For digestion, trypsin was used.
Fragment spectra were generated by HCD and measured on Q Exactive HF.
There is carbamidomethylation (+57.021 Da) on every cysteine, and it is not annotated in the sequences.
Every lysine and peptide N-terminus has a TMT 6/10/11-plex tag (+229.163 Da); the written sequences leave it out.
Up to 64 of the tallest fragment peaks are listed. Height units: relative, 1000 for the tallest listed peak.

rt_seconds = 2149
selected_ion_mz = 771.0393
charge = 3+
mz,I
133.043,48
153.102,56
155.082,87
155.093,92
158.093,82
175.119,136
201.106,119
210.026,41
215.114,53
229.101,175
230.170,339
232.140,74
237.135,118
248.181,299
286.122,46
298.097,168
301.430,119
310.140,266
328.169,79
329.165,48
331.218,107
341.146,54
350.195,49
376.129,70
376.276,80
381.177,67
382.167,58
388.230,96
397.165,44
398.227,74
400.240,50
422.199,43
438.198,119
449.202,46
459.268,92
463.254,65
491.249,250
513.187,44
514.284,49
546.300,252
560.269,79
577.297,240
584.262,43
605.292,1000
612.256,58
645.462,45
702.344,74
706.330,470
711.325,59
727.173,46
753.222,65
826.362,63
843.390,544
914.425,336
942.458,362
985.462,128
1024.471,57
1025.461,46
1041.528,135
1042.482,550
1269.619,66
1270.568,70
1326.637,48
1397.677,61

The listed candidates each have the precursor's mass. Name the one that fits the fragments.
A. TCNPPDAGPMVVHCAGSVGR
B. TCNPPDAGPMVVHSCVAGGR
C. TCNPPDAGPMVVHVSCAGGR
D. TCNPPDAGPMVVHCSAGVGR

Candidate D: TCNPPDAGPMVVHCSAGVGR. The number of matched b and y ions is 19 for A, 19 for B, 18 for C and 21 for D.

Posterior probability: 0.99
Peaks accounted for: {"175.119": "y1 +R", "232.140": "y2 +G", "388.230": "y4 +GV", "459.268": "y5 +A", "546.300": "y6 +S", "706.330": "y7 +C", "843.390": "y8 +H", "422.199": "y8^2", "942.458": "y9 +V", "1041.528": "y10 +V", "1269.619": "y12 +PM", "1326.637": "y13 +G", "1397.677": "y14 +A", "331.218": "b1 +T", "491.249": "b2 +C", "605.292": "b3 +N", "702.344": "b4 +P", "914.425": "b6 +PD", "985.462": "b7 +A", "1042.482": "b8 +G", "1270.568": "b10 +PM", "158.093": "y1-NH3", "215.114": "y2-NH3", "826.362": "y8-NH3", "1024.471": "b8-H2O", "1025.461": "b8-NH3", "463.254": "a2", "577.297": "a3", "155.082": "internal GP", "201.106": "internal PM-CO", "229.101": "internal PM", "237.135": "internal VH", "286.122": "internal GPM", "298.097": "internal HC", "310.140": "internal PPD", "328.169": "internal PMV", "341.146": "internal PDAG", "376.129": "internal CSAG", "381.177": "internal PPDA", "397.165": "internal VHC", "438.198": "internal PPDAG", "133.043": "immonium C(cam)", "230.170": "whole tag"}